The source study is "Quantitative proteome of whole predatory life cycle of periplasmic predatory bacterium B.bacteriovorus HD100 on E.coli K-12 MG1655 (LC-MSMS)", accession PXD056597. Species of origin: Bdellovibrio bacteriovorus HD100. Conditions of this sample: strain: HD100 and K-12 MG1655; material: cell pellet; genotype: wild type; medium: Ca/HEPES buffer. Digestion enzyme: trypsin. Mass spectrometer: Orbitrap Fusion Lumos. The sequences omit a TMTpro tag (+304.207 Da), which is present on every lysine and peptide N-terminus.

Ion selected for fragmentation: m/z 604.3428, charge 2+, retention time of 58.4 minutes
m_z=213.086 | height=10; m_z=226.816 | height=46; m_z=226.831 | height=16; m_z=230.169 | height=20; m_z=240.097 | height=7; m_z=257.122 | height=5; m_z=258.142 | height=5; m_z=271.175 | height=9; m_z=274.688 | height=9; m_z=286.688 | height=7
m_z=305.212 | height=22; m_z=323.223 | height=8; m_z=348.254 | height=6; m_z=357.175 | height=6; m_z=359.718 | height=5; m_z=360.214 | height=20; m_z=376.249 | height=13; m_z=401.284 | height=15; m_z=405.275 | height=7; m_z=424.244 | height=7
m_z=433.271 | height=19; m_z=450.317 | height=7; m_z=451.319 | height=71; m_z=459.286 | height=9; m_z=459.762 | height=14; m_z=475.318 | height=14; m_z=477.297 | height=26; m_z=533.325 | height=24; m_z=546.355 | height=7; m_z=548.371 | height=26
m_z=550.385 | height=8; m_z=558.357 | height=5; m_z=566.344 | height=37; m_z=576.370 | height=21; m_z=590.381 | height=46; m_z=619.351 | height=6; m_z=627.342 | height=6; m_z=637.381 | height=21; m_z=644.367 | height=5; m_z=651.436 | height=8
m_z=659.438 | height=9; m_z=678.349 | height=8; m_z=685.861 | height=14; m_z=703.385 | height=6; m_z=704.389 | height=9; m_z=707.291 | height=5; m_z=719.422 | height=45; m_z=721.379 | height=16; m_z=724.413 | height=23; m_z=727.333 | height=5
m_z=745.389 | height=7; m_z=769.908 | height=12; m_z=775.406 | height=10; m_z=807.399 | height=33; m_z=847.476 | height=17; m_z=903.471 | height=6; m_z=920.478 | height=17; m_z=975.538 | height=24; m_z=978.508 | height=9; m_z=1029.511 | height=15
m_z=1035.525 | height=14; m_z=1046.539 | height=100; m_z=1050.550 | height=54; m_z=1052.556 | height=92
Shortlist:
1) QMNELLR, probability 90%
Mods: only the fixed ones
Mass error: -0.4 ppm
Matched intensity: 13%
Bond coverage: 5 of 6
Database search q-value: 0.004
Ions assigned: 401.284 y3 | 644.367 y5 | 775.406 y6 | 433.271 b1 | 678.349 b3 | 807.399 b4 | 920.478 b5 | 271.175 y2-NH3 | 627.342 y5-NH3 | 405.275 a1 | 305.212 whole tag
Probably co-isolated: ATLEQAGLSADK, 3+, precursor 604.68. Ions: 451.319 y1 | 477.297 b2 | 566.344 y2 | 590.381 b3 | 637.381 y3 | 719.422 b4 | 724.413 y4 | 847.476 b5 | 975.538 b7